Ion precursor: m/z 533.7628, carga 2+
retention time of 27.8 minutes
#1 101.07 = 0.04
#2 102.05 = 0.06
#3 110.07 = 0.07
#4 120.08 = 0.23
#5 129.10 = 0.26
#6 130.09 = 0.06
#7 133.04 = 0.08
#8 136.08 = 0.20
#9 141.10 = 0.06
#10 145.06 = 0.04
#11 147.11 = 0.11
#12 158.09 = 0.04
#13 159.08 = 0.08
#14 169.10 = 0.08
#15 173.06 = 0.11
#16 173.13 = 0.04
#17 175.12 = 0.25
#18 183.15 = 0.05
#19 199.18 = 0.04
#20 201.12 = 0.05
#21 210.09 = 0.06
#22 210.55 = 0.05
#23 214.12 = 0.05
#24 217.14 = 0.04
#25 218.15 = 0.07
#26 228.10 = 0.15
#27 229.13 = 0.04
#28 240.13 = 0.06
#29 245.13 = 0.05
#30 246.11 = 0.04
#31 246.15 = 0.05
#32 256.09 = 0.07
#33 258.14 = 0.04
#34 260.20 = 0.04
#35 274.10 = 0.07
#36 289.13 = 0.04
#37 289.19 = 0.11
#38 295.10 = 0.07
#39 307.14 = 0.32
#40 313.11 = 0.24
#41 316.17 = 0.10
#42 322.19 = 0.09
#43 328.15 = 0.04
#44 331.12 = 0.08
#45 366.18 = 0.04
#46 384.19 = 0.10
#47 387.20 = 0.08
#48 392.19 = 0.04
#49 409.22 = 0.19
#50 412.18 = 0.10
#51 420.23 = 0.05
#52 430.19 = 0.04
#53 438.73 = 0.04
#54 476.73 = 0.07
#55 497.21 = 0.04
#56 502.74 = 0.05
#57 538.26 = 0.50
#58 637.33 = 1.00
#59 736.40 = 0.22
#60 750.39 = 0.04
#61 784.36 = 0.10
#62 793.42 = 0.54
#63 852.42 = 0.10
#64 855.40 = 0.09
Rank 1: DGTGVVEYAR (confident)
Modifications: none
Chemical formula: C45H71N13O17
Matched intensity: 56%
Bonds covered: 8 of 9
Protein match: Serine/arginine-rich splicing factor 1B-like (LOC116287873, A0A6P8HD20)
Position in protein: 150-159
Precursor neutral mass: 1065.511 Da
Residues the ladder does not order: D1-G2
Fragment matches:
637.33 y5
793.42 y7
538.26 y4
175.12 y1
313.11 b4-18
736.40 y6
136.08 imm(Y)
409.22 y3
173.06 b2
412.18 b5-18
331.12 b4
159.08 GT internal
256.09 b3-18
274.10 b3
240.13 TGV-18 internal
102.05 imm(E)
246.15 y2
258.14 TGV internal
246.11 a3
438.73 y8-18(2+)
392.19 y3-17
145.06 a2
430.19 b5
229.13 y2-17
158.09 y1-17

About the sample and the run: Taxon: Actinia fragacea. Sample conditions: material: nematocysts; extract: SDT buffer protein extract, trypsin digest. Protein digestion was performed with trypsin. Instrument | Q Exactive HF.